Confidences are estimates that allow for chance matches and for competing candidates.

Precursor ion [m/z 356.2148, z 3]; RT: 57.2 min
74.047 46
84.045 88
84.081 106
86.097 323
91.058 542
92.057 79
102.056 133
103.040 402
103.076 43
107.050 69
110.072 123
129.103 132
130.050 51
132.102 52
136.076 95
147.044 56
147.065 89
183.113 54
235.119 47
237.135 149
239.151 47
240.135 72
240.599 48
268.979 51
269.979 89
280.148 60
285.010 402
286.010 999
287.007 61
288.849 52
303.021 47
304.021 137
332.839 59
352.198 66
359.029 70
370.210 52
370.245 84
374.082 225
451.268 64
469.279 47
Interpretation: KQLEVVHTL - 99%
Precursor mass error: +4.0 ppm
Backbone bonds with an ion: 4 of 8
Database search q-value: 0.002
Protein: E3 UFM1-protein ligase 1 (UFL1, O94874)
Residues: 43-51
Organism: Homo sapiens
Residues whose order the peaks leave open: K1-L3, E4-V5, H7-T8
Peak annotations: 132.102 -> y1; 370.210 -> y3; 469.279 -> y4; 370.245 -> b3; 352.198 -> y3-H2O; 451.268 -> y4-H2O; 239.151 -> b2-H2O; 240.135 -> b2-NH3; 84.045 -> imm E-H2O; 84.081 -> imm K-NH3; 86.097 -> imm L/I; 102.056 -> imm E; 110.072 -> imm H

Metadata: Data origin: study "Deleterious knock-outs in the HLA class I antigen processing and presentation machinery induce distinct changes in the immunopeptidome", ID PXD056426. Organism: Homo sapiens. Conditions of this sample: strain: HAP1; material: cultured cells; extract: HLA class I immunopeptides (W6/32 immunoprecipitation). Note that the peptides were measured with no protease digestion. Data were collected with HCD fragmentation on Q Exactive HF.